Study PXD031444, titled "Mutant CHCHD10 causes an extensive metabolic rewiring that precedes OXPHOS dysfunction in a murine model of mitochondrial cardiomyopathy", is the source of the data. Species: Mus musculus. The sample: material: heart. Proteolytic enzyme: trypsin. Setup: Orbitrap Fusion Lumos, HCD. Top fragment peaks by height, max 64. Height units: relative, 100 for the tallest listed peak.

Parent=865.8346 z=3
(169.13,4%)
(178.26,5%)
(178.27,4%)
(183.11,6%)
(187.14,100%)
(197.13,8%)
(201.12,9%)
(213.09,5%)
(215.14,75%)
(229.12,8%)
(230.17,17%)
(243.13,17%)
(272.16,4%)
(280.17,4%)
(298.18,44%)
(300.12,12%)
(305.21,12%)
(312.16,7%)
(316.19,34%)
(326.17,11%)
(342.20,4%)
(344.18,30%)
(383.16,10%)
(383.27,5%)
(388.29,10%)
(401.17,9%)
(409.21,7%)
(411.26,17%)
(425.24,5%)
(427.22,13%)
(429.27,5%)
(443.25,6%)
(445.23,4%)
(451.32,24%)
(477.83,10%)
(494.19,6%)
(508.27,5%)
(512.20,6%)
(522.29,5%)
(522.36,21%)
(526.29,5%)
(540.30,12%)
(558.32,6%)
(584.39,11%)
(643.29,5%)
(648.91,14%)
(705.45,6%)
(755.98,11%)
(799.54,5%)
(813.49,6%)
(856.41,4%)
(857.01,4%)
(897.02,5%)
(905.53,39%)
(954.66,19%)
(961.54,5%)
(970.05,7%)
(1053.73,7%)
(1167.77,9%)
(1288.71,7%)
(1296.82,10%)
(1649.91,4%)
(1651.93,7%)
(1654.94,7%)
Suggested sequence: TITLEVEPSDTIENVK(+304.21)AK(+304.21)
Match probability: 99%
Mods: a TMTpro tag on K16 and a TMTpro tag on K18; Calculated monoisotopic mass: 2594.4664 Da; Explained intensity: 79%; Bonds covered: 16 of 17; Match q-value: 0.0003; Measured neutral mass: 2594.482 Da
Ion assignments:
(169.13,4%) ?
(178.26,5%) ?
(178.27,4%) ?
(183.11,6%) ?
(187.14,100%) a(2)
(197.13,8%) b(2)-H2O
(201.12,9%) internal EV-CO
(213.09,5%) ?
(215.14,75%) b(2)
(229.12,8%) internal EV
(230.17,17%) ?
(243.13,17%) internal LE
(272.16,4%) ?
(280.17,4%) ?
(298.18,44%) b(3)-H2O
(300.12,12%) internal PSD
(305.21,12%) intact tag
(312.16,7%) ?
(316.19,34%) b(3)
(326.17,11%) internal VEP
(342.20,4%) internal LEV
(344.18,30%) internal TLE
(383.16,10%) ?
(383.27,5%) ?
(388.29,10%) ?
(401.17,9%) internal PSDT
(409.21,7%) ?
(411.26,17%) b(4)-H2O
(425.24,5%) ?
(427.22,13%) ?
(429.27,5%) b(4)
(443.25,6%) internal TLEV
(445.23,4%) ?
(451.32,24%) y(1)
(477.83,10%) y(3) 2+
(494.19,6%) ?
(508.27,5%) ?
(512.20,6%) ?
(522.29,5%) ?
(522.36,21%) y(2)
(526.29,5%) ?
(540.30,12%) b(5)-H2O
(558.32,6%) b(5)
(584.39,11%) y(5) 2+
(643.29,5%) internal PSDTIE
(648.91,14%) y(6) 2+
(705.45,6%) y(7) 2+
(755.98,11%) y(8) 2+
(799.54,5%) ?
(813.49,6%) y(9) 2+
(856.41,4%) ?
(857.01,4%) y(10) 2+
(897.02,5%) y(11)-NH3 2+
(905.53,39%) y(11) 2+
(954.66,19%) y(3)
(961.54,5%) y(12)-NH3 2+
(970.05,7%) y(12) 2+
(1053.73,7%) y(4)
(1167.77,9%) y(5)
(1288.71,7%) ?
(1296.82,10%) y(6)
(1649.91,4%) ?
(1651.93,7%) ?
(1654.94,7%) ?